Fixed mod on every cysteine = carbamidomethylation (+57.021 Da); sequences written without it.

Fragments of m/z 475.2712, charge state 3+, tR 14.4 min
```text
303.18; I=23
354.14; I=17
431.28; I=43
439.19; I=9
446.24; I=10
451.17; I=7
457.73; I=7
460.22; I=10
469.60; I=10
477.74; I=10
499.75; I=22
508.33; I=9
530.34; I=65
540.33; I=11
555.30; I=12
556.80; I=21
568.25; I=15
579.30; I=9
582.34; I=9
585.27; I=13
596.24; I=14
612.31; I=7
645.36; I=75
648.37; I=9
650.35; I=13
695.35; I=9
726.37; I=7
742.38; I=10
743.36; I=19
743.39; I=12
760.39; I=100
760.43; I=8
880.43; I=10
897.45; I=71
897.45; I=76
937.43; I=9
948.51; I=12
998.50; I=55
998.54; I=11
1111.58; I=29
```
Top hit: KALLTHDDVKQR
Probability: 99%
Runners-up: -
Formula: C61H106N20O19 | Calculated mass: 1422.7943 Da | Protein match: Cytosine deaminase (codA, P25524) | Location: 93-104 | Neutral mass: 1422.792 Da | Order taken from the database: A2-L3, Q11-R12
Peak labels: 303.18 is y2; 354.14 is internal THD; 431.28 is y3; 469.60 is parent-17^3; 499.75 is y8^2; 530.34 is y4; 645.36 is y5; 648.37 is y11^2; 742.38 is y6-18; 743.36 is y6-17; 760.39 is y6; 880.43 is y7-17; 897.45 is y7; 998.50 is y8; 1111.58 is y9

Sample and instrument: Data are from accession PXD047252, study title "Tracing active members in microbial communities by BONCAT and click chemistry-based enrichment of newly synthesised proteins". The study's record names Saccharomyces cerevisiae and Escherichia coli str. K-12 substr. W3110. Sample details: extract: newly synthesised protein eluate (amino acid-blocked streptavidin beads). Cleaved with trypsin. Measurements were performed with Bruker Daltonics timsTOF series as the instrument.